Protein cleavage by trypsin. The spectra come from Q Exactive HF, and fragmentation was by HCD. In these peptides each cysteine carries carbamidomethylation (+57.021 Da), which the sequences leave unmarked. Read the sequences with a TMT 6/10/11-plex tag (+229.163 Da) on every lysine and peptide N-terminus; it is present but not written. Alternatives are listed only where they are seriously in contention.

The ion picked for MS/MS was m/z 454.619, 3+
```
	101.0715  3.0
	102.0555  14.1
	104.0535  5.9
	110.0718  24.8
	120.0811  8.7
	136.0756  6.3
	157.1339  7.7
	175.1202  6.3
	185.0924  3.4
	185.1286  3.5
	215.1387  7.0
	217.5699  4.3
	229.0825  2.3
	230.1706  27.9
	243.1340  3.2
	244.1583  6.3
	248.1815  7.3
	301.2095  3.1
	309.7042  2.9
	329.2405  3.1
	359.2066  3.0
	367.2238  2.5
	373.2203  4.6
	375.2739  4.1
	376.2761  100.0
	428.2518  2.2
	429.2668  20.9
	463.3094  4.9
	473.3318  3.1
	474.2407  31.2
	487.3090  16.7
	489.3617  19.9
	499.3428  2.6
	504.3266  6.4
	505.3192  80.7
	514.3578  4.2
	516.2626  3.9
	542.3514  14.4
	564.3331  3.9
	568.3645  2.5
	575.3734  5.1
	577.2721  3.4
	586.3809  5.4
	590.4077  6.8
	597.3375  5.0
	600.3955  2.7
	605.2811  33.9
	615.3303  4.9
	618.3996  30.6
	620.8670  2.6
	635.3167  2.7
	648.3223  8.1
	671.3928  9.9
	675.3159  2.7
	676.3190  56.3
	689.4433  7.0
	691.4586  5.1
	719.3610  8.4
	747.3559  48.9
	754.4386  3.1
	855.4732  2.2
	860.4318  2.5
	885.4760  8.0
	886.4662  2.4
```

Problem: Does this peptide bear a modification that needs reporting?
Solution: No, there is none to report.

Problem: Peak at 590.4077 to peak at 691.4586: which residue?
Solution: Gap: 101.0509 | Match: threonine (T) | Residue mass: 101.0477

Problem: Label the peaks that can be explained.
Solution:
y(1) +K	376.2761
y(2) +L	489.3617
y(3) +T	590.4077
y(4) +T	691.4586
b(1) +A	301.2095
b(2) +Q	429.2668
b(3) +L	542.3514
b(4) +E	671.3928
b(5)-H2O	754.4386
b(6)-H2O	855.4732
a(3)	514.3578
Q immonium	101.0715
E immonium	102.0555
tag ion	230.1706

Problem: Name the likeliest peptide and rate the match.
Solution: AQLETTLK
Confidence: 0.99

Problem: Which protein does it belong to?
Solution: RNA helicase (Mov10, A6K3P8), residues 326 to 333.

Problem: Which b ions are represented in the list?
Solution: b1, b2, b3 and b4.